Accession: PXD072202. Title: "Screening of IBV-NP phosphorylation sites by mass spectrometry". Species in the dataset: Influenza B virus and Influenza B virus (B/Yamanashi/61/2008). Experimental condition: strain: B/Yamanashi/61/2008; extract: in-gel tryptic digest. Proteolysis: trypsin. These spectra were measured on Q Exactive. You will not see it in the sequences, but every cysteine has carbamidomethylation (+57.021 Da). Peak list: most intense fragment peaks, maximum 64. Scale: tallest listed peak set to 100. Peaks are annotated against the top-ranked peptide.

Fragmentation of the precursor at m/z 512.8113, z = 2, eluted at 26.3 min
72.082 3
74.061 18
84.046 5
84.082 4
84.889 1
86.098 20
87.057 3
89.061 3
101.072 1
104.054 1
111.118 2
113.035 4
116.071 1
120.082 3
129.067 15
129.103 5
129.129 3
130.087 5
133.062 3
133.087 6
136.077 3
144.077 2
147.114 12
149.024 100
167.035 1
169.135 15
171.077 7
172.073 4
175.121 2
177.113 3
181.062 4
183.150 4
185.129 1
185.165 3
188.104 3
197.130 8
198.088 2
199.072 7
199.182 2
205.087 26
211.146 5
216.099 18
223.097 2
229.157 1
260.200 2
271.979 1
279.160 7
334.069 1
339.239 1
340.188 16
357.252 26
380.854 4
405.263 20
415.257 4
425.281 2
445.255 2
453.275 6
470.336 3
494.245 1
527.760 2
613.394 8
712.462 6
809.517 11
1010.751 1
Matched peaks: 147.114 y1, 260.200 y2, 357.252 y3, 470.336 y4, 712.462 y6, 809.517 y7, 405.263 y7^2, 216.099 b2, 129.103 y1-18, 130.087 y1-17, 339.239 y3-18, 453.275 y8-18^2, 198.088 b2-18, 199.072 b2-17, 74.061 a1, 188.104 a2, 340.188 internal-PIE, 84.046 immonium E-18, 84.082 immonium K-17, 86.098 immonium L/I, 87.057 immonium N
Leading candidate: TNPIEIPIK
Match probability: 0.50
Also possible: TNPIEIPLK, probability 0.50
Observed mass: 1023.608 Da